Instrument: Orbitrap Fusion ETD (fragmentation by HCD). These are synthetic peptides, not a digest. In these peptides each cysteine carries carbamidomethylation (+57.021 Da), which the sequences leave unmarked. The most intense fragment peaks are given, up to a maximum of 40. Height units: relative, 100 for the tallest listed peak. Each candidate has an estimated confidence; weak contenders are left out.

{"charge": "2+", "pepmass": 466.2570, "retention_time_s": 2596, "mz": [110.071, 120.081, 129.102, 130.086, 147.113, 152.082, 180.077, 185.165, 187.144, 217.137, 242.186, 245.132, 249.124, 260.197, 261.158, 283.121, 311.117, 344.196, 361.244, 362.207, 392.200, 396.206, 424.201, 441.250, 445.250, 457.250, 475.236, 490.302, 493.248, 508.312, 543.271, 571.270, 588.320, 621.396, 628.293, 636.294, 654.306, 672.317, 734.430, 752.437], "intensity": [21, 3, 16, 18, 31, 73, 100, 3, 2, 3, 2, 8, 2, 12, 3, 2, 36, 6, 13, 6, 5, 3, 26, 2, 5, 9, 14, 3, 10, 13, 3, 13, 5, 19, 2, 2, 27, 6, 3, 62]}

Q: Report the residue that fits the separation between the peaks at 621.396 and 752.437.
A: With a residue mass of 131.040, methionine (M) matches the gap of 131.041.

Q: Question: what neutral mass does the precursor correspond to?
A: Neutral mass = 2 × (m/z − 1.00728) = 930.499 Da.

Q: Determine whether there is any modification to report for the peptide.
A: Yes, acetylation on the N-terminus.

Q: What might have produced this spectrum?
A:
* [+42.0106]-HMLFTIK	90%

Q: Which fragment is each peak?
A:
ion	m/z
b1	180.077
a1	152.082
y6	752.437
b2	311.117
y1	147.113
b5-H2O	654.306
b3	424.201
immonium H	110.071
y5	621.396
y1-NH3	130.086
y1-H2O	129.102
b4	571.270
y4	508.312
y3	361.244
y2	260.197
internal MLFT	493.248
precursor-H2O++	457.250
internal ML	245.132
b5	672.317
internal LFT-H2O	344.196
internal LFT	362.207
internal MLF	392.200
y6-H2O	734.430
immonium F	120.081
internal ML-CO	217.137
a4	543.271
a3	396.206
y4-H2O	490.302
internal LF	261.158
internal FT	249.124
a2	283.121
y2-H2O	242.186

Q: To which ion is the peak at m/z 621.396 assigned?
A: Identity of m/z 621.396: y5 - the last 5 residues (LFTIK), charge 1+.

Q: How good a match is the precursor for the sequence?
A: The error is -0.3 ppm relative to the theoretical m/z of 466.2571.

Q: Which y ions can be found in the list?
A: y1, y2, y3, y4, y5 and y6.